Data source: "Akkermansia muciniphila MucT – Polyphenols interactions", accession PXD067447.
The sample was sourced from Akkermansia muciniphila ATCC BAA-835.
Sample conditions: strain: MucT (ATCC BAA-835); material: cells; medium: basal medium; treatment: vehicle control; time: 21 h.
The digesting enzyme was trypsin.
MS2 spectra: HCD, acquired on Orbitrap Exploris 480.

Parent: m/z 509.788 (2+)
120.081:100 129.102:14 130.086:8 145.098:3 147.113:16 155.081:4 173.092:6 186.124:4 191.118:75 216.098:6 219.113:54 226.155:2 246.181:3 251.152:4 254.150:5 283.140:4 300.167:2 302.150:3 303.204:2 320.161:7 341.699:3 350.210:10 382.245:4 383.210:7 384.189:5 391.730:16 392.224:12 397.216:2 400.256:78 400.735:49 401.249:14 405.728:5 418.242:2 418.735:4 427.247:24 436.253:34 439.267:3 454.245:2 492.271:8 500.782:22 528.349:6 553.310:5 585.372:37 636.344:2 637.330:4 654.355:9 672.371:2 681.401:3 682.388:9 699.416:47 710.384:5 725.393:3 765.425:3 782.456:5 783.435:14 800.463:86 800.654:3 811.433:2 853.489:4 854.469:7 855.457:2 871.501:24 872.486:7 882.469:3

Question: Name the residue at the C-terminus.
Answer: Lysine [K].

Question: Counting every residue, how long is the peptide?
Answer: Peptide length = 10 residues.

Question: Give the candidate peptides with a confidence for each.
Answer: FATNGKPGVK (confidence 0.99)

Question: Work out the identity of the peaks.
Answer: y1 +K (147.113), y2 +V (246.181), y3 +G (303.204), y4 +P (400.256), y5 +K (528.349), y6 +G (585.372), y7 +N (699.416), y7^2+ (350.210), y8 +T (800.463), y8^2+ (400.735), y9 +A (871.501), y9^2+ (436.253), b2 +FA (219.113), b3 +T (320.161), y1-H2O (129.102), y1-NH3 (130.086), y4-H2O (382.245), y7-NH3 (682.388), y7-NH3^2+ (341.699), y8-H2O (782.456), y8-NH3 (783.435), y8-H2O^2+ (391.730), y8-NH3^2+ (392.224), y9-H2O (853.489), y9-H2O^2+ (427.247), b3-H2O (302.150), a2 (191.118), parent-H2O^2+ (500.782), internal-AT-CO (145.098), internal-PG (155.081), internal-AT (173.092), internal-GK (186.124), internal-TN (216.098), internal-KP (226.155), internal-PGV (254.150), internal-NGK (300.167), imm. F (120.081)

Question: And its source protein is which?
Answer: Pyruvate flavodoxin/ferredoxin oxidoreductase domain protein (Amuc_0799, B2UQ98), residues 1031 to 1040.

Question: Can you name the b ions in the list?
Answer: b2 and b3.

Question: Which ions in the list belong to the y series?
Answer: y1, y2, y3, y4, y5, y6, y7, y8 and y9.